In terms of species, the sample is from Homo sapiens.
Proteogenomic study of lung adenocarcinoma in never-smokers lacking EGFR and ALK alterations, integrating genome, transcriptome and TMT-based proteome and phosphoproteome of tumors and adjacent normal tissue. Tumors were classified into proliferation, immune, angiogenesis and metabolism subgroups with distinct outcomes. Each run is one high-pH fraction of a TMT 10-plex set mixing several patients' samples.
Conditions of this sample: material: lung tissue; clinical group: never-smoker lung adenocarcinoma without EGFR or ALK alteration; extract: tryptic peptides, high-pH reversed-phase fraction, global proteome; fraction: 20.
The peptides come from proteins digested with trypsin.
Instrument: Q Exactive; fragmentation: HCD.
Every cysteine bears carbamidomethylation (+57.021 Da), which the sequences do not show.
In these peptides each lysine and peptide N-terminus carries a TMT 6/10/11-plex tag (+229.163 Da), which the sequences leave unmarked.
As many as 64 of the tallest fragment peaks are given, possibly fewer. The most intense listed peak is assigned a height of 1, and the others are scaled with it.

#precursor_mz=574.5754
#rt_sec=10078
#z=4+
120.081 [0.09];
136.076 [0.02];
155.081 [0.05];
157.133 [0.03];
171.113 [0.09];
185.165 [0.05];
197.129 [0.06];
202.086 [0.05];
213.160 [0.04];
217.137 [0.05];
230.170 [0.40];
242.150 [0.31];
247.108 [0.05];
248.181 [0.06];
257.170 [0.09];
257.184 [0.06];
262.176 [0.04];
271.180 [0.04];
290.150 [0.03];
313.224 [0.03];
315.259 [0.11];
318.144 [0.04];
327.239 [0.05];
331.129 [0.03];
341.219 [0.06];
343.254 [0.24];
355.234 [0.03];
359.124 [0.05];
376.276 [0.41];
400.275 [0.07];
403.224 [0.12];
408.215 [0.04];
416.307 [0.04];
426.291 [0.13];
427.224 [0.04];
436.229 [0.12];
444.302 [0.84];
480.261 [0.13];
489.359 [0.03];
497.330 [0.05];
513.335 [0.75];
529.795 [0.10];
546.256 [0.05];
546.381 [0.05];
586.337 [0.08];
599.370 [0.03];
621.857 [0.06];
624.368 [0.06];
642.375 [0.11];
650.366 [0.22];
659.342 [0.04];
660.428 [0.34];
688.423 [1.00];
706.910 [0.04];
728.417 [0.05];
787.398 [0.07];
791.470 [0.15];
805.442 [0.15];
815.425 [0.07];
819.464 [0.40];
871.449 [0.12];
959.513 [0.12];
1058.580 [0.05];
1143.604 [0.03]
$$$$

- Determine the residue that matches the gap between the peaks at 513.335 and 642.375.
  A difference of 129.040 is observed; it matches glutamate (E), residue mass 129.043.

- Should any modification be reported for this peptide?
  Yes, specifically oxidation on M12.

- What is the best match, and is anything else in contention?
  LTPFMLGALVAM[Oxidation]YEHK (90%)

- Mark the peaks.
  120.081 is imm. F | 136.076 is imm. Y | 171.113 is int. LG | 185.165 is int. LV-CO | 213.160 is int. LV | 230.170 is intact tag | 242.150 is int. LGA | 257.170 is y2++ | 315.259 is a1 | 341.219 is int. GALV | 343.254 is b1 | 355.234 is int. LGAL | 376.276 is y1 | 403.224 is y4++ | 416.307 is a2 | 426.291 is b2-H2O | 444.302 is b2 | 513.335 is y2 | 624.368 is y3-H2O | 642.375 is y3 | 660.428 is a4 | 688.423 is b4 | 791.470 is a5 | 805.442 is y4 | 819.464 is b5 | 959.513 is y6-CH4SO | 1058.580 is y7-CH4SO

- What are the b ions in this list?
  b1, b2, b4 and b5.

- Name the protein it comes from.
  Glucose-6-phosphate isomerase (GPI, P06744), residues 482 to 497.

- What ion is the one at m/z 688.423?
  What appears at m/z 688.423 is b4, namely the first 4 residues (LTPF), charge 1+.

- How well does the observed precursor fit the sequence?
  The calculated m/z comes out at 574.5716, for an error of +6.6 ppm.